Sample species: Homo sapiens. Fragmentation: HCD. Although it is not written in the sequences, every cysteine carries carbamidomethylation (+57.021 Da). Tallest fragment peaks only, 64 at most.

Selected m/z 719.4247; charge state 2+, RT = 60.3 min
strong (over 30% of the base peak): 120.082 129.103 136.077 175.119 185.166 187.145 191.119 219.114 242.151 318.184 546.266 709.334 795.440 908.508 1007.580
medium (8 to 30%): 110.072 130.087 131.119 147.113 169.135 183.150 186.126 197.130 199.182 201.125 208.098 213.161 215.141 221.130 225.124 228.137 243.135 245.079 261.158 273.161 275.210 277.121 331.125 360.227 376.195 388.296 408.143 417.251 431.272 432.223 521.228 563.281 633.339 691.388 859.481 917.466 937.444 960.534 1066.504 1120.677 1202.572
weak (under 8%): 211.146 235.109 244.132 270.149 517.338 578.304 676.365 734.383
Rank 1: AFVLVLYDEIKK
Assignment confidence: 50%
Alternative assignments: AFVLVLYDELKK (50%)
These differ only by I and L, which have the same mass.
Identified fragments (top candidate): 147.113 -> y1 | 275.210 -> y2 | 388.296 -> y3 | 517.338 -> y4 | 795.440 -> y6 | 908.508 -> y7 | 1007.580 -> y8 | 1120.677 -> y9 | 219.114 -> b2 | 318.184 -> b3 | 431.272 -> b4 | 129.103 -> y1-18 | 130.087 -> y1-17 | 191.119 -> a2 | 185.166 -> internal VL-28 | 213.161 -> internal VL | 215.141 -> internal EI-28 | 225.124 -> internal EI-18 | 243.135 -> internal EI | 245.079 -> internal DE | 408.143 -> internal YDE | 521.228 -> internal LYDE | 120.082 -> imm F | 136.077 -> imm Y